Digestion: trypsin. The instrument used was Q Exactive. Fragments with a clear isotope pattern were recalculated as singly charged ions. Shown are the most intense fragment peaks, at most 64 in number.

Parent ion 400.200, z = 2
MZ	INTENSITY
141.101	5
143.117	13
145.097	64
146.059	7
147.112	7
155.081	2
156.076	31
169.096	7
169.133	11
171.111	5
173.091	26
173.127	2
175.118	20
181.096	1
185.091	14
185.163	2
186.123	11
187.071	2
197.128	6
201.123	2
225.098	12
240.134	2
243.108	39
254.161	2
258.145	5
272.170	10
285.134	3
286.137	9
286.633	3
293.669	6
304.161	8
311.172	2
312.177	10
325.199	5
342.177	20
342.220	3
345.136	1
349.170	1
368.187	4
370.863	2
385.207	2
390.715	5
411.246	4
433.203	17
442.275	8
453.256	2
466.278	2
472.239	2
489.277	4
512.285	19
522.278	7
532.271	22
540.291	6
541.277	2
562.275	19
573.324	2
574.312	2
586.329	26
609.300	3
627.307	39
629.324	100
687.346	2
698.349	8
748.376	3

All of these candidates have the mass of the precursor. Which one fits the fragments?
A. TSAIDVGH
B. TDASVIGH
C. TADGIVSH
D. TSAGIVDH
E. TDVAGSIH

Choose C, TADGIVSH.

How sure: 0.99
Peak annotations:
145.097 → a2
627.307 → y6
243.108 → y2
156.076 → y1
173.091 → b2
342.177 → y3
512.285 → y5
225.098 → y2-H2O
286.137 → internal-DGI
698.349 → y7
609.300 → y6-H2O
155.081 → b2-H2O
385.207 → internal-DGIV
345.136 → b4